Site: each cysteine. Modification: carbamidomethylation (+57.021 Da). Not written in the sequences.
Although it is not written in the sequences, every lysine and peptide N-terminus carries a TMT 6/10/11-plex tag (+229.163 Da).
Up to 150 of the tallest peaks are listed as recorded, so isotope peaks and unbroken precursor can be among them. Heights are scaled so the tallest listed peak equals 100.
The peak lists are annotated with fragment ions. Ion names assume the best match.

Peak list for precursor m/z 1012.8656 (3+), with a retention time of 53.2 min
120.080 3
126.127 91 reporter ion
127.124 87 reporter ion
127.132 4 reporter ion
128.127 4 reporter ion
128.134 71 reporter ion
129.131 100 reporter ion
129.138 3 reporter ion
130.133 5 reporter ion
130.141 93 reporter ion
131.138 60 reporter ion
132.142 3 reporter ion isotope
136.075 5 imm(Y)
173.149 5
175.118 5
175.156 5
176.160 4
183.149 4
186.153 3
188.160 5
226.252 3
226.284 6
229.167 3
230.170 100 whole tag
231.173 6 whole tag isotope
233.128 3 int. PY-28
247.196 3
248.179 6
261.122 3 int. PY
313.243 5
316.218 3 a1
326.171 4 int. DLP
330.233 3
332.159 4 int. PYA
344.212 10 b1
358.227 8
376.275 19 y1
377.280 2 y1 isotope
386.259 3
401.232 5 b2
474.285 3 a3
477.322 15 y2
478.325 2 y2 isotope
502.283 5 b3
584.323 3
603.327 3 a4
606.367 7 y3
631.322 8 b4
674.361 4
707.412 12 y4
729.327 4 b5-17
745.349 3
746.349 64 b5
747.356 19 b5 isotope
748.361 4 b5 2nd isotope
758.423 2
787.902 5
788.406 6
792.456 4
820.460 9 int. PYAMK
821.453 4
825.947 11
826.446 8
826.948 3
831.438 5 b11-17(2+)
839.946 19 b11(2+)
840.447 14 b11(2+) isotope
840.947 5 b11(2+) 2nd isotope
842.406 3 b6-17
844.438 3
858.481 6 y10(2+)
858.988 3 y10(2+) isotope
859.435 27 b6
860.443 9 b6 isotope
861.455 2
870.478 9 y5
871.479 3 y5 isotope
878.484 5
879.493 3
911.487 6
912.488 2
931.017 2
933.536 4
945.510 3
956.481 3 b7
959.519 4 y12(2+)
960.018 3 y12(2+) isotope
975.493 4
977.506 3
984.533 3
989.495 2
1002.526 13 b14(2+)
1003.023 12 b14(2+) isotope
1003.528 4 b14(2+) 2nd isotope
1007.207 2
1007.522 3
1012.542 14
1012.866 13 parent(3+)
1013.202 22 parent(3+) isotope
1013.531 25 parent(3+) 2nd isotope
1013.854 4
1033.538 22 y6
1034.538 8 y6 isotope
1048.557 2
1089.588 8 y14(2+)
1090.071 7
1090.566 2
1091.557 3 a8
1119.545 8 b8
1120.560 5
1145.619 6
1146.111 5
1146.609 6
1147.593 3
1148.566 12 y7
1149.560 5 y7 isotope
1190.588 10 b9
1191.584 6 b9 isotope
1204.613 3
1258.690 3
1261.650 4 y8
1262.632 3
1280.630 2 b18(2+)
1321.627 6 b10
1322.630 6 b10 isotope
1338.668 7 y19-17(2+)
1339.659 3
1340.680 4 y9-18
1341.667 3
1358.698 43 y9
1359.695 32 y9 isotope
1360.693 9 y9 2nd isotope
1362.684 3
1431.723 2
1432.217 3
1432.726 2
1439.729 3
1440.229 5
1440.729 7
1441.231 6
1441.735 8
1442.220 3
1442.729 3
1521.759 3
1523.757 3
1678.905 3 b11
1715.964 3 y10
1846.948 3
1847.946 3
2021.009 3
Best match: NGTEDLPYAMKPIDYYTETK - almost certain, 99%
Formula: C129[13C]12H217N26[15N]3O42S | Error: -0.7 ppm | Matched intensity: 80% | Protein match: Sterol-4-alpha-carboxylate 3-dehydrogenase, decarboxylating (NSDHL, Q15738) | Location: 157-176 | Species: Homo sapiens | Residues whose order the peaks leave open: none

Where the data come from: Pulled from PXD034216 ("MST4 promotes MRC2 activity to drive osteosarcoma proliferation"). Sample source (organism): Homo sapiens. Sample details: strain: SaOS-2; material: osteosarcoma cells; tmt mix: MST4 overexpression and empty vector control, three replicates each. The digestion used trypsin. Instrument: Orbitrap Fusion, HCD.